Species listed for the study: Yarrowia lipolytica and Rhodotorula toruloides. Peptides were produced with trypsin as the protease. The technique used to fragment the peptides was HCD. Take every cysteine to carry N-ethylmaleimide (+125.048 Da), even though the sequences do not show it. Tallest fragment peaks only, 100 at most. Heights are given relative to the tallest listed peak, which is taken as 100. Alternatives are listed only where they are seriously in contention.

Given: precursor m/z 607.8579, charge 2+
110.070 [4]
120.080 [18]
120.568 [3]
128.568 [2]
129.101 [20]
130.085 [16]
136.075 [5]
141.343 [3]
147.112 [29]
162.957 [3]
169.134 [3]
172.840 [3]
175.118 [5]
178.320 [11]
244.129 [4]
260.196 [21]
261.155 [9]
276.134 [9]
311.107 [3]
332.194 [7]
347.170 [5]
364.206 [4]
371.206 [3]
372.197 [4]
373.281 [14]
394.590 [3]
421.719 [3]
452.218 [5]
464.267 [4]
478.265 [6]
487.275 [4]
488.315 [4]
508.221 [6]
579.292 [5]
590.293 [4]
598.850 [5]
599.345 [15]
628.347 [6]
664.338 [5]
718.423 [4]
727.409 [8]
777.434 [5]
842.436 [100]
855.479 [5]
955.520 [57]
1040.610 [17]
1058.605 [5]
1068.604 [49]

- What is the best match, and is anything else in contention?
  1. RDVISGVDLLK - 0.99

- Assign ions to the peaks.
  {"129.101": "y1-H2O+", "130.085": "y1-NH3+", "147.112": "y1+", "244.129": "int. SGV", "260.196": "y2+", "364.206": "b7++", "371.206": "b3+", "373.281": "y3+", "421.719": "b8++", "478.265": "b9++", "488.315": "y4+", "598.850": "prec-H2O++", "599.345": "prec-NH3++", "628.347": "b6+", "727.409": "b7+", "842.436": "b8+", "955.520": "b9+", "1040.610": "y10-H2O+", "1058.605": "y10+", "1068.604": "b10+"}

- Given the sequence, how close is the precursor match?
  The theoretical value, m/z 607.8588, yields a relative error of -1.5 ppm.